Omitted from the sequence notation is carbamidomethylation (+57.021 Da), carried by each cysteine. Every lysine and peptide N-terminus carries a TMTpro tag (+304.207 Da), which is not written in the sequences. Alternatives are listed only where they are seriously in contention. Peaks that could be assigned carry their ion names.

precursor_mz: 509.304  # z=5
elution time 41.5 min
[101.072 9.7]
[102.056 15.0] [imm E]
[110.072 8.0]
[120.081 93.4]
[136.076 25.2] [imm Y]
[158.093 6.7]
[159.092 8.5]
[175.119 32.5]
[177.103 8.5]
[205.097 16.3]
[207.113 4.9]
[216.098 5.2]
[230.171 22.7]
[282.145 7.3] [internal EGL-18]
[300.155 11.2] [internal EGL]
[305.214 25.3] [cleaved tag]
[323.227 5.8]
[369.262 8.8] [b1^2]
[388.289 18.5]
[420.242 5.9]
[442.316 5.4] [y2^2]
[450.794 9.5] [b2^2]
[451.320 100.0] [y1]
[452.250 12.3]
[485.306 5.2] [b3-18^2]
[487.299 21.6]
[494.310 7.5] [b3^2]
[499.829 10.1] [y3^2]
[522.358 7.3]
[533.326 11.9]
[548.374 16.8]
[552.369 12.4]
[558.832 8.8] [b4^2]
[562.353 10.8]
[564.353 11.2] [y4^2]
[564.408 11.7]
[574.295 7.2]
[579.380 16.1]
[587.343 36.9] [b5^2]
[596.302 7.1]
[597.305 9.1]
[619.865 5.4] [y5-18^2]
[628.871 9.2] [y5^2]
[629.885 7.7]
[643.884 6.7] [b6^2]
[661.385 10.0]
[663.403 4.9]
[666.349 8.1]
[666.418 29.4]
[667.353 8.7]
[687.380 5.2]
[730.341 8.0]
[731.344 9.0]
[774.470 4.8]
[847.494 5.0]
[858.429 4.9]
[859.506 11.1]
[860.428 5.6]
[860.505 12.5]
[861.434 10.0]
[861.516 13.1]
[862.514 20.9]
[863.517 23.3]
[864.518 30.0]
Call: KYSEGLEEDKK
Estimated confidence: firm
Chemical formula: C89[13C]28H192N18[15N]8O34
Calculated mass: 2541.4796 Da
Stretches of unproven order: none

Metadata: The sample derives from Arabidopsis thaliana. The study asks how autophagy contributes to acquired thermotolerance in Arabidopsis lacking the HSP70 co-chaperone FES1a. atg7 and atg7 fes1a seedlings were heat-acclimated, exposed to lethal heat stress and allowed to recover for 24 h, with unstressed seedlings as controls, in three biological replicates. Proteomes were compared by TMT quantitative proteomics. Conditions of this sample: material: seedlings; medium: MS solid medium. Digest: trypsin. Instrument used: Q Exactive HF. Fragmentation used: HCD.